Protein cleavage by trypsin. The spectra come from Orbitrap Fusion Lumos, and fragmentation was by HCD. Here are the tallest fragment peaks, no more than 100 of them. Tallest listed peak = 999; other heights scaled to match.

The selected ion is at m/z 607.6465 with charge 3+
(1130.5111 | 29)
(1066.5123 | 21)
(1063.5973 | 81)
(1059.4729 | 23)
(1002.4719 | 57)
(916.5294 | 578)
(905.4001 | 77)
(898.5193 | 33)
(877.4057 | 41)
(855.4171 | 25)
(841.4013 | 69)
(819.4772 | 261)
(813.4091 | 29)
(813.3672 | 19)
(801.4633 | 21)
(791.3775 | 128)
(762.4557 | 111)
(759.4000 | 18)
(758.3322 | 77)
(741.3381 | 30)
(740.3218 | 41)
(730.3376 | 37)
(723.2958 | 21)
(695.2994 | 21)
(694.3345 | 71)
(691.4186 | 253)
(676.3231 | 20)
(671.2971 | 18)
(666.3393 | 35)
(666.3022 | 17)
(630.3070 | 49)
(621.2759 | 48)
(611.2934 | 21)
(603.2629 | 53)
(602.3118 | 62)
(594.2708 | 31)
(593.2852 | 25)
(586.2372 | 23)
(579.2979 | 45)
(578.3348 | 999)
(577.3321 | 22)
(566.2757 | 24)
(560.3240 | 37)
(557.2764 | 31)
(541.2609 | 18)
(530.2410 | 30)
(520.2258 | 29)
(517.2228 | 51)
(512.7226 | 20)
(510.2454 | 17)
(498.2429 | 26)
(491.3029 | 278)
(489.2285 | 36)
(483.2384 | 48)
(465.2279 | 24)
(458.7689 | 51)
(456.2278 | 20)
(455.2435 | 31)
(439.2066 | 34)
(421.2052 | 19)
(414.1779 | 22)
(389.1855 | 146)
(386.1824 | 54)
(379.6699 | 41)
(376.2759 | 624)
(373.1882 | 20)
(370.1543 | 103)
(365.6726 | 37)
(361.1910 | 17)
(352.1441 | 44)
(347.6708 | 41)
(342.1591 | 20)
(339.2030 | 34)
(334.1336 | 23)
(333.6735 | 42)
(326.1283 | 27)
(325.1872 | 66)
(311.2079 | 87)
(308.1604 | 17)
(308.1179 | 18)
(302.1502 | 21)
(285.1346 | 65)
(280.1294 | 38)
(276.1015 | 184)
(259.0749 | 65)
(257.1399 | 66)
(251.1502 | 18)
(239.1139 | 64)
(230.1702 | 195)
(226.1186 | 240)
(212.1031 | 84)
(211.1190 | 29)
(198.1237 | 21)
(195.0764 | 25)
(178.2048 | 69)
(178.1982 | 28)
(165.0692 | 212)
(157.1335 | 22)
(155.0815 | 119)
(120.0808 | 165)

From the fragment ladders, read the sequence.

The precursor appears at m/z 607.6465 with charge 3+; its neutral mass is 1819.918 Da.

y ladder from the C-terminus, baseline water + proton = 19.018:
y1 376.2759: +357.2581 = K(+229.16)
y2 491.3029: +115.0270 = D
y3 578.3348: +87.0319 = S
y4 691.4186: +113.0838 = L/I
y5 762.4557: +71.0371 = A
y6 819.4772: +57.0215 = G
y7 916.5294: +97.0522 = P
y8 1063.5973: +147.0679 = F
The last y ion falls 757.33 short of MH+, which corresponds to a stretch that the mass alone does not identify

The b series goes from the N-terminus, and its starting value is a proton (1.007):
b2 276.1015: +275.0942 = a gap that may be M(+15.99) + Q (this step gives no order)
b3 389.1855: +113.0840 = L/I
b4 520.2258: +131.0403 = M
b5 621.2759: +101.0501 = T
b6 758.3322: +137.0563 = H
b7 905.4001: +147.0679 = F
b9 1059.4729: +154.0728 = a gap that may be G + P (this step gives no order)
b10 1130.5111: +71.0382 = A

Combined: [gap 275.0942]LMTHFPGALSDK[TMT6plex]. These steps give only the mass of each gap. Any L could be I.

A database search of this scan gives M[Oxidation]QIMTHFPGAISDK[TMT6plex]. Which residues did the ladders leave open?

M[Oxidation]Q accounts for the 275.0942 gap (calc. 275.094).
Total: 1819.916 Da calculated, 1819.918 Da from the precursor.

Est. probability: 99%
Peak labels: y1 376.2759 | y2 491.3029 | y3 578.3348 | y4 691.4186 | y5 762.4557 | y6 819.4772 | y7 916.5294 | y7++ 458.7689 | y8 1063.5973 | b2 276.1015 | b3 389.1855 | b4 520.2258 | b5 621.2759 | b6 758.3322 | b6++ 379.6699 | b7 905.4001 | b9 1059.4729 | b9++ 530.2410 | b10 1130.5111 | y3-H2O 560.3240 | y6-H2O 801.4633 | y7-H2O 898.5193 | b2-CH4SO 212.1031 | b2-NH3 259.0749 | b3-CH4SO 325.1872 | b4-CH4SO 456.2278 | b5-CH4SO 557.2764 | b5-H2O 603.2629 | b6-CH4SO 694.3345 | b6-H2O 740.3218 | b7-CH4SO 841.4013 | b10-CH4SO 1066.5123 | a3 361.1910 | a6 730.3376 | a7 877.4057 | internal-PG 155.0815 | internal-TH-CO 211.1190 | internal-PGA 226.1186 | internal-TH 239.1139 | internal-HF-CO 257.1399 | internal-HF 285.1346 | internal-FPG 302.1502 | internal-PGAI 339.2030 | internal-MTH-H2O 352.1441 | internal-MTH 370.1543 | internal-QIM 373.1882 | internal-THF 386.1824 | internal-HFPG 439.2066 | internal-IMTH 483.2384 | internal-MTHF 517.2228 | internal-PGAISD 541.2609 | imm F 120.0808 | intact tag 230.1702